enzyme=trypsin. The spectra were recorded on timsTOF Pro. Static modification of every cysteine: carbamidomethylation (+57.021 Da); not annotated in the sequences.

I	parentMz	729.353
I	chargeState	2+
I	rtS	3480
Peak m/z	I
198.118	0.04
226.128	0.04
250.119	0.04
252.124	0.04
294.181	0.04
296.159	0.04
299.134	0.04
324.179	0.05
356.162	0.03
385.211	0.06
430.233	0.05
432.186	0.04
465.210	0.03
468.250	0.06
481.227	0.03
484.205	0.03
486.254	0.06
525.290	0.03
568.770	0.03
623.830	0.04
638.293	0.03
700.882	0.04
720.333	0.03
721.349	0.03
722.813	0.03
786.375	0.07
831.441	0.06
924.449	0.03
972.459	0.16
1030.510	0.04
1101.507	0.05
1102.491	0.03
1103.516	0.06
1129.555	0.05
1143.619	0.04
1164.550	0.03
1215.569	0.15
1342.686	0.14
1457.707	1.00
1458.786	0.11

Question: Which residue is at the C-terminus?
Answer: K = lysine.

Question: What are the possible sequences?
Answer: DKLEWNTNYFK, very strong, 99%

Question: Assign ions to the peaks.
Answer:
- y2, 294.181
- b4-H2O, 468.250
- b4, 486.254
- b6, 786.375
- y7, 972.459
- y8, 1101.507
- b9, 1164.550
- y10, 1342.686
- parent, 1457.707

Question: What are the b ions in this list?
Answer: b4, b6 and b9.

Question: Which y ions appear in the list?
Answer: y2, y7, y8 and y10.

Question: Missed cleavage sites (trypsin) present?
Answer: 1 missed, following K2.

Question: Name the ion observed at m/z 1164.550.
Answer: m/z 1164.550: b9, the first 9 residues (DKLEWNTNY), charge 1+.